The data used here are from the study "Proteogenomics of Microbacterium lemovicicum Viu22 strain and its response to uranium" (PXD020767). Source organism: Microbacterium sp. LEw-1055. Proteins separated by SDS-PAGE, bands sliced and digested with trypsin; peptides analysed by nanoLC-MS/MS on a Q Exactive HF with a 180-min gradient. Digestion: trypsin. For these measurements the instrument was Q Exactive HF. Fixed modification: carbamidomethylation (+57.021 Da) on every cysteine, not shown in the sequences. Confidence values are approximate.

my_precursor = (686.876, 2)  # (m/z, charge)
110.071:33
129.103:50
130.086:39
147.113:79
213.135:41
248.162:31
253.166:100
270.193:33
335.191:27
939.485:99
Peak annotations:
y1: 147.113
y2: 248.162
y3: 335.191
b2: 270.193
b9: 939.485
y1-H2O: 129.103
y1-NH3: 130.086
b2-NH3: 253.166
Candidates:
1) LRPIAESGDVSTK, fairly confident
Bonds covered: 5 of 12
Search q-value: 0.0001
Order not fixed by the main ion series: L1-R2, P3-D9